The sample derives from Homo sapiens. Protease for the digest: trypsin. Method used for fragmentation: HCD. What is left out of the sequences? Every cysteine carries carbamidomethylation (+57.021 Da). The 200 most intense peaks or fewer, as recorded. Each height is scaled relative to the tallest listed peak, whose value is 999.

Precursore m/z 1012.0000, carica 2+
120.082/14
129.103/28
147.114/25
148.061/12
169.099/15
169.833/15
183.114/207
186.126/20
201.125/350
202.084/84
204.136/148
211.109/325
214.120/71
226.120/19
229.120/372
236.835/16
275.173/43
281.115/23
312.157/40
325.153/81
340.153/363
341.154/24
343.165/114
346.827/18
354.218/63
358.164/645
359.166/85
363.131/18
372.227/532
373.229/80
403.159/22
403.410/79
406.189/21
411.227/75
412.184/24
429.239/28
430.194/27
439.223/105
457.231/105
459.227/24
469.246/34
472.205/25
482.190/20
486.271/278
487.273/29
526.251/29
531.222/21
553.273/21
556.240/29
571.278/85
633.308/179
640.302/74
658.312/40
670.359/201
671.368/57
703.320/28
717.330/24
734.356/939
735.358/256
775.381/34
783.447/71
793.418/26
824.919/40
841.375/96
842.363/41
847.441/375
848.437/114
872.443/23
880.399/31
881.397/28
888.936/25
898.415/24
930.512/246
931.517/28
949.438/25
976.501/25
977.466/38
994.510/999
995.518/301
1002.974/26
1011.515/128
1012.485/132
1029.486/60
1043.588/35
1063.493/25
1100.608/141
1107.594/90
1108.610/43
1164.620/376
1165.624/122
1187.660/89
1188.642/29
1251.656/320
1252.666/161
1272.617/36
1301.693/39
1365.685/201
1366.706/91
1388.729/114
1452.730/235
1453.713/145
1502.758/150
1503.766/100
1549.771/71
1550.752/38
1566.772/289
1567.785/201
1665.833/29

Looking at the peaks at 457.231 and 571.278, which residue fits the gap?
A residue mass of 114.043, that of asparagine (N), matches the observed gap of 114.047.

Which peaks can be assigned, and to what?
Imm-F 120.08, y1-H2O 129.10, y1 147.11, internal PA 169.10, y2-H2O 186.13, a2 201.13, internal NS 202.08, y2 204.14, b2-H2O 211.11, internal VN 214.12, internal PAG 226.12, b2 229.12, y3 275.17, internal EVN-H2O 325.15, b3-H2O 340.15, b3-H2O isotope 341.15, internal EVN 343.17, y4-H2O 354.22, b3 358.16, b3 isotope 359.17, y4 372.23, y4 isotope 373.23, internal NSNS 403.16, a4 429.24, internal EVNS 430.19, b4-H2O 439.22, b4 457.23, y5-NH3 469.25, y5 486.27, y5 isotope 487.27, b5 571.28, y6 633.31, b6-H2O 640.30, b6 658.31, y7-CH4SO 670.36, y7-CH4SO isotope 671.37, y7-NH3 717.33, y7 734.36, y7 isotope 735.36, y15-NH3^2 775.38, y8-CH4SO 783.45, y16-NH3^2 824.92, b8-H2O 841.38, b8-NH3 842.36, y8 847.44, y8 isotope 848.44, y17-H2O^2 888.94, y9-CH4SO 930.51, y9-CH4SO isotope 931.52, y9-H2O 976.50, y9 994.51, y9 isotope 995.52, b10 1029.49, y10 1107.59, y11 1164.62, y11 isotope 1165.62, y12-CH4SO 1187.66, y12 1251.66, y12 isotope 1252.67, b12-NH3 1272.62, y13-CH4SO 1301.69, y13 1365.69, y14-CH4SO 1388.73, y14 1452.73, y15 1566.77, y15 isotope 1567.79, y16 1665.83

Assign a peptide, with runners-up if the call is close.
EVEVNSNSGIFITM[+15.9949]NPAGK
Reliability: 0.99

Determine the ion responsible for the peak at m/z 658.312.
The signal at m/z 658.312 corresponds to b6, namely the first 6 residues (EVEVNS), charge 1+.

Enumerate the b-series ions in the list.
b2, b3, b4, b5, b6 and b10.

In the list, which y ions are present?
y1, y2, y3, y4, y5, y6, y7, y8, y9, y10, y11, y12, y13, y14, y15 and y16.

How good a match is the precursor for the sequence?
That is an error of +6.2 ppm, since the calculated m/z is 1011.9937.